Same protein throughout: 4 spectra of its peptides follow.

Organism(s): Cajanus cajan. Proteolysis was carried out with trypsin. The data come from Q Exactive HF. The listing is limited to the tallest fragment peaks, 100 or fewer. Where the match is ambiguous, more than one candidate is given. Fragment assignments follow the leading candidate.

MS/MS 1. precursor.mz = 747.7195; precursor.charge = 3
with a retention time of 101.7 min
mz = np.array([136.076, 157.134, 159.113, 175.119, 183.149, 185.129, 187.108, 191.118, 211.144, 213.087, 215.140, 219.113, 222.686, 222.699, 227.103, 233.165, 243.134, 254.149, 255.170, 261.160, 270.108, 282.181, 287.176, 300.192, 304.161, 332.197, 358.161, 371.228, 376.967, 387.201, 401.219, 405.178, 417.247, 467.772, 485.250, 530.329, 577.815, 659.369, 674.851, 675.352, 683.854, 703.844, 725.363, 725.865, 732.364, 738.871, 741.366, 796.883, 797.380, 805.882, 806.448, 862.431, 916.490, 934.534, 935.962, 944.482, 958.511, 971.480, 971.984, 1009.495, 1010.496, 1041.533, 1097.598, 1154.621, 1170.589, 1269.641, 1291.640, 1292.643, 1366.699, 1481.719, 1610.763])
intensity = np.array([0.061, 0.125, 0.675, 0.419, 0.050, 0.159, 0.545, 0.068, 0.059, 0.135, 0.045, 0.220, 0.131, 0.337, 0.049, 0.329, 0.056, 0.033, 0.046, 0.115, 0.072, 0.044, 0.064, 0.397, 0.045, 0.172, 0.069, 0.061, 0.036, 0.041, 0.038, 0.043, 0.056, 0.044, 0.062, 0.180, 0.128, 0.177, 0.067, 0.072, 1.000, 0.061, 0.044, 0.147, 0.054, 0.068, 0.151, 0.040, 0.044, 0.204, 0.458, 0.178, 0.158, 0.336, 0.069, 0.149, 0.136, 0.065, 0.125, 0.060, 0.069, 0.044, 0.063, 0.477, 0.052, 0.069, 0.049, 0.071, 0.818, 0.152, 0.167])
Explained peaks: 175.119 -> y1, 304.161 -> y2, 417.247 -> y3, 530.329 -> y4, 659.369 -> y5, 806.448 -> y6, 934.534 -> y7, 467.772 -> y7++, 1097.598 -> y8, 1154.621 -> y9, 577.815 -> y9++, 1269.641 -> y10, 1366.699 -> y11, 683.854 -> y11++, 1481.719 -> y12, 741.366 -> y12++, 1610.763 -> y13, 805.882 -> y13++, 862.431 -> y14++, 935.962 -> y15++, 971.480 -> y16++, 187.108 -> b2, 300.192 -> b3, 371.228 -> b4, 674.851 -> y11-H2O++, 732.364 -> y12-H2O++, 796.883 -> y13-H2O++, 797.380 -> y13-NH3++, 282.181 -> b3-H2O, 159.113 -> a2, 157.134 -> int IA-CO, 185.129 -> int IA, 191.118 -> int AF-CO, 213.087 -> int DP, 215.140 -> int IE-CO, 219.113 -> int AF, 233.165 -> int FI-CO, 243.134 -> int IE, 261.160 -> int FI, 270.108 -> int PDG, 332.197 -> int IAF, 358.161 -> int IED, 136.076 -> Imm-Y, 675.352 -> y11-H2O++ isotope, 971.984 -> y16++ isotope
Candidate peptides:
1. SVIAFIEDPDGYKFELIER 99%

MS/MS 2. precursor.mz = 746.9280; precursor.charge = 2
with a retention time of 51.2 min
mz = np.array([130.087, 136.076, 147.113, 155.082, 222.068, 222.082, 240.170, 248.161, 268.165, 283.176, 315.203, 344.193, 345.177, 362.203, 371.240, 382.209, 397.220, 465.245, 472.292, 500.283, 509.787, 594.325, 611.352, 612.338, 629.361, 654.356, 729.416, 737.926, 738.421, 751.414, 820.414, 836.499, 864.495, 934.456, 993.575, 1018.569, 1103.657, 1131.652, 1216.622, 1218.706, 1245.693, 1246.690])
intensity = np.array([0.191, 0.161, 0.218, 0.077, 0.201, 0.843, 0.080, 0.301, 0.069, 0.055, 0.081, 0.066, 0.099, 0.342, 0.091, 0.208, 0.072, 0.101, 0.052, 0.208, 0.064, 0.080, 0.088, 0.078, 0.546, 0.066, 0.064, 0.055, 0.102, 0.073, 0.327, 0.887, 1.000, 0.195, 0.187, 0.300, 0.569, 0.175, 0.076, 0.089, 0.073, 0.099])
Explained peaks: 147.113 -> y1, 248.161 -> y2, 362.203 -> y3, 629.361 -> y6, 993.575 -> y10, 371.240 -> b3, 500.283 -> b4, 654.356 -> b6, 751.414 -> b7, 864.495 -> b8, 1018.569 -> b10, 509.787 -> b10++, 1131.652 -> b11, 1245.693 -> b12, 130.087 -> y1-NH3, 344.193 -> y3-H2O, 345.177 -> y3-NH3, 611.352 -> y6-H2O, 612.338 -> y6-NH3, 472.292 -> a4, 836.499 -> a8, 1103.657 -> a11, 737.926 -> p-H2O++, 738.421 -> p-NH3++, 155.082 -> int PG, 268.165 -> int GPL, 382.209 -> int PGIN, 1246.690 -> b12 isotope
Candidate peptides:
1. ITREPGPLPGINTK 99%

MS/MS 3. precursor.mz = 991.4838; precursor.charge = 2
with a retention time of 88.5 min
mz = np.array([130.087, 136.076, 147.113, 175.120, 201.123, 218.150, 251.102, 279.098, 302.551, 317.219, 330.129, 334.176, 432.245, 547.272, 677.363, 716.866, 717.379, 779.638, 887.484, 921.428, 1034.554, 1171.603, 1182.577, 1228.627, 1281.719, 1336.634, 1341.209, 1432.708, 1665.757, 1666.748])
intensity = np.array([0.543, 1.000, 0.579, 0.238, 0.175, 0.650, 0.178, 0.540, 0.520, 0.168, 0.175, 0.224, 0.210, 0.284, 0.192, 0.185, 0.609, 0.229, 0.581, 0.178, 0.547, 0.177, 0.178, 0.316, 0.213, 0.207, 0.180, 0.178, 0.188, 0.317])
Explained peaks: 147.113 -> y1, 218.150 -> y2, 317.219 -> y3, 432.245 -> y4, 547.272 -> y5, 717.379 -> y7, 887.484 -> y9, 1034.554 -> y10, 1171.603 -> y11, 1228.627 -> y12, 716.866 -> y14++, 279.098 -> b2, 1336.634 -> b13, 1665.757 -> b16, 130.087 -> y1-NH3, 201.123 -> y2-NH3, 251.102 -> a2, 330.129 -> int VDD, 136.076 -> Imm-Y, 1666.748 -> b16 isotope
Candidate peptides:
1. YDIGTGFGHFGIAVDDVAK 99%

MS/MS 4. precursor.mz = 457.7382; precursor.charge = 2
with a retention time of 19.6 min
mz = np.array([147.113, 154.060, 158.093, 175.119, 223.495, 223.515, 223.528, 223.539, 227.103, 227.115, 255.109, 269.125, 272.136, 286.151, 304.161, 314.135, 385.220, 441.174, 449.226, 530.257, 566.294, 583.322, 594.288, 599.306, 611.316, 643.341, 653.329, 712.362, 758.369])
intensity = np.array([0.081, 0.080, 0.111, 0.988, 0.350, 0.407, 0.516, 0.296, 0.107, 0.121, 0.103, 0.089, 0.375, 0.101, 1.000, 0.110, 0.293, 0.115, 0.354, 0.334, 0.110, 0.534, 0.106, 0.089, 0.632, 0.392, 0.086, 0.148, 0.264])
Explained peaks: 175.119 -> y1, 304.161 -> y2, 530.257 -> y4, 643.341 -> y5, 758.369 -> y6, 272.136 -> b2, 385.220 -> b3, 611.316 -> b5, 158.093 -> y1-NH3, 286.151 -> y2-H2O, 255.109 -> b2-NH3, 594.288 -> b5-NH3, 583.322 -> a5, 449.226 -> p-NH3++, 227.103 -> int PE
Candidate peptides:
1. RDIPEER 99%

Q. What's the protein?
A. Lactoylglutathione lyase (KK1_016150, A0A151T3M1).

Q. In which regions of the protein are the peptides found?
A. RDIPEER (120-126), YDIGTGFGHFGIAVDDVAK (154-172), SVIAFIEDPDGYKFELIER (196-214), ITREPGPLPGINTK (315-328).

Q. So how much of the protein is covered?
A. 59/353 residues (17%).